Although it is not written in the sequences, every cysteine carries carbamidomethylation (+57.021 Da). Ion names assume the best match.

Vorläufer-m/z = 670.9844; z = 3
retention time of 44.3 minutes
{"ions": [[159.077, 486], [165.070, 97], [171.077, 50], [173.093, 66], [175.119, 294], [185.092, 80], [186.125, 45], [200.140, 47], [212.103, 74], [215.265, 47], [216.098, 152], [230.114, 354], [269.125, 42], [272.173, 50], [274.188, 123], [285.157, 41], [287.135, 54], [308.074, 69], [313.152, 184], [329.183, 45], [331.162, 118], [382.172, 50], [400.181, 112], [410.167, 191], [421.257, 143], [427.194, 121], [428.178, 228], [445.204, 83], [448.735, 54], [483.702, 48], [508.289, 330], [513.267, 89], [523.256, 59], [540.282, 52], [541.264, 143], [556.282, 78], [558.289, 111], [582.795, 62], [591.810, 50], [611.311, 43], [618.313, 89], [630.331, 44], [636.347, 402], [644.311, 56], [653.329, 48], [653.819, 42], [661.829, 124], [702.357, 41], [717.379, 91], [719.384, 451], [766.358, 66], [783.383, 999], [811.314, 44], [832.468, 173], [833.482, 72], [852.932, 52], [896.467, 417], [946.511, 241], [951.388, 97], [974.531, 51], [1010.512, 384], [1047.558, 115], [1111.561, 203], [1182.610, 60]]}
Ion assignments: 618.313 is y6, 717.379 is y7, 974.531 is y10, 1182.610 is y12, 591.810 is y12²⁺, 308.074 is b2, 483.702 is b8²⁺, 811.314 is b7-H2O
Matches:
#1 M(ox)CGVDHIHAGTVVGKLEGD (prob. 0.65)
Observed mass: 2009.931 Da

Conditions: Organism of origin: Ectocarpus siliculosus. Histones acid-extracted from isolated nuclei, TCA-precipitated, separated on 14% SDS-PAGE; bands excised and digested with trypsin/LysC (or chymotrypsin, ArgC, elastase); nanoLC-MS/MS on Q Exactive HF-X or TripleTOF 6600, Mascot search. Experimental condition: strain: Ec32; material: histones from isolated nuclei; extract: acid-extracted histones, SDS-PAGE gel band, protease digest. Digestion was done with trypsin. Which instrument and fragmentation? Q Exactive HF-X and HCD.